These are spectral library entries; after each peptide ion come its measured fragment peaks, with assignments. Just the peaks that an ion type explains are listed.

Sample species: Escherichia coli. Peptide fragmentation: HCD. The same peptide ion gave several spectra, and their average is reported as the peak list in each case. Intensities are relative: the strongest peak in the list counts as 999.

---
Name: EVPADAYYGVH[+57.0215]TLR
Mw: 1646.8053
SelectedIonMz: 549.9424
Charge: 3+
msms:
  136.077: 999  # imm Y
  201.125: 961  # a2
  141.103: 602  # internal PA-CO
  902.495: 482  # y7
  739.428: 465  # y6
  284.123: 361  # internal PAD
  175.120: 350  # y1
  583.338: 329  # y4
  169.099: 320  # internal PA
  389.255: 261  # y3
  355.164: 228  # internal PADA
  1065.552: 158  # y8
  258.110: 132  # internal ADA
  229.120: 126  # b2
  682.404: 105  # y5
  211.110: 103  # b2-H2O
  350.138: 100  # internal DAY
  288.206: 99  # y2
  1251.612: 79  # y10
  626.317: 78  # y10(2+)
  565.317: 78  # y4-H2O
  370.218: 73  # y6(2+)
  661.834: 70  # y11(2+)
  158.094: 69  # y1-NH3
  451.749: 69  # y7(2+)
Conf.: 99%

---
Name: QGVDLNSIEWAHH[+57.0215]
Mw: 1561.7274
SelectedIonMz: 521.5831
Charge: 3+
msms:
  129.102: 999  # internal GV-CO
  736.315: 942  # y5
  213.098: 776  # y1
  159.091: 660  # imm W
  607.272: 631  # y4
  350.157: 450  # y2
  421.194: 439  # y3
  201.123: 423  # internal SI
  609.298: 385  # b6-H2O
  110.072: 376  # imm H
  696.330: 361  # b7-H2O
  332.146: 333  # y2-H2O
  383.154: 330  # b4-NH3
  718.304: 330  # y5-H2O
  173.128: 279  # internal SI-CO
  359.656: 235  # y5-H2O(2+)
  382.170: 234  # b4-H2O
  268.129: 213  # b3-NH3
  849.399: 188  # y6
  157.097: 177  # internal GV
  936.430: 176  # y7
  608.267: 168  # y4 M+1
  495.256: 161  # b5-H2O
  610.292: 137  # b6-H2O M+1
  524.223: 128  # internal EWAH
  202.082: 126  # internal NS
  496.236: 121  # b5-NH3
  228.134: 121  # internal LN
  395.183: 121  # internal WAH
  229.117: 118  # internal DL
  169.061: 115  # b2-NH3
Conf.: 98%

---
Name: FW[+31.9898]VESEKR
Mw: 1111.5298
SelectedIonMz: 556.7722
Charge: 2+
msms:
  120.081: 999  # imm F
  747.398: 583  # y6
  648.331: 442  # y5
  175.119: 319  # y1
  303.214: 241  # y2
  519.288: 223  # y4
  366.145: 143  # b2
  84.081: 92  # imm K-NH3
  338.149: 86  # a2
  474.232: 67  # y7-H2O(2+)
  201.123: 64  # internal VE-CO
  630.322: 58  # y5-H2O
  947.454: 56  # y7-H2O
  102.055: 53  # imm E
  374.204: 49  # y6(2+)
  84.045: 43  # imm E-H2O
  229.116: 41  # internal VE
  159.092: 40  # imm W
  730.374: 38  # y6-NH3
  965.463: 38  # y7
  483.237: 32  # y7(2+)
Conf.: 99%

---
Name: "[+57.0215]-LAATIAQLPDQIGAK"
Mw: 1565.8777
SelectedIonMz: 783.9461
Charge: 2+
msms:
  143.118: 999  # a1
  728.396: 934  # y7
  242.151: 925  # b2
  396.225: 898  # b4-H2O
  214.156: 829  # a2
  1040.577: 526  # y10
  313.188: 514  # b3
  509.310: 375  # b5-H2O
  841.480: 307  # y8
  341.147: 173  # internal PDQ
  275.173: 171  # y3
  1153.662: 167  # y11
  1325.748: 155  # y13
  1254.712: 153  # y12
  952.517: 152  # y9-NH3
  516.316: 145  # y5
  969.541: 133  # y9
  129.103: 130  # y1-H2O
  147.113: 129  # y1
  598.359: 126  # b6
  268.167: 104  # internal ATI-H2O
  388.257: 104  # y4
  454.229: 104  # internal QLPD
  197.129: 92  # internal TI-H2O
  215.139: 81  # internal TI
  173.093: 79  # internal AT
  130.087: 74  # y1-NH3
  527.323: 73  # b5
  187.144: 64  # internal TI-CO
  582.288: 63  # internal PDQIGA
  580.350: 61  # b6-H2O
  951.527: 59  # y9-H2O
  839.501: 53  # b8
  726.414: 52  # b7
  499.287: 51  # y5-NH3
  357.215: 50  # internal AATI
  710.385: 44  # y7-H2O
  631.346: 43  # y6
  201.124: 43  # y2-NH3
  244.130: 41  # internal AAT
  1396.780: 40  # y14
  339.204: 38  # internal QLP
  485.274: 36  # y9(2+)
  286.176: 36  # internal ATI
Conf.: 99%

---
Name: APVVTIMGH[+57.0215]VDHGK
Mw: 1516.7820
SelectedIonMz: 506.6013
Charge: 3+
msms:
  129.102: 999  # y1-H2O
  169.133: 974  # internal PV-CO
  625.819: 908  # y11(2+)
  576.284: 771  # y10(2+)
  169.097: 721  # b2
  141.102: 707  # a2
  197.128: 649  # internal PV
  110.072: 620  # imm H
  806.390: 606  # y7
  937.430: 576  # y8
  173.128: 490  # internal VT-CO
  187.144: 438  # internal TI-CO
  204.134: 385  # y2
  675.353: 372  # y12(2+)
  171.149: 365  # internal VV-CO
  469.219: 362  # y8(2+)
  482.922: 328  # y13(3+)
  341.193: 318  # y3
  296.196: 317  # internal PVV
  147.113: 302  # y1
  525.761: 289  # y9(2+)
  201.123: 278  # internal VT
  268.165: 225  # b3
  130.086: 223  # y1-NH3
  1151.563: 219  # y10
  199.144: 202  # internal VV
  1050.515: 200  # y9
  616.814: 199  # y11-H2O(2+)
  215.139: 187  # internal TI
  749.367: 162  # y6
  567.280: 158  # y10-H2O(2+)
  300.192: 142  # internal VVT
  403.700: 136  # y7(2+)
  375.190: 114  # y6(2+)
  456.218: 112  # y4
  555.289: 110  # y5
  282.181: 109  # internal VVT-H2O
  183.113: 107  # internal VT-H2O
  186.123: 105  # y2-H2O
Conf.: 90%
Competing matches: APVVTIMGHVD[+57.0215]HGK - 5%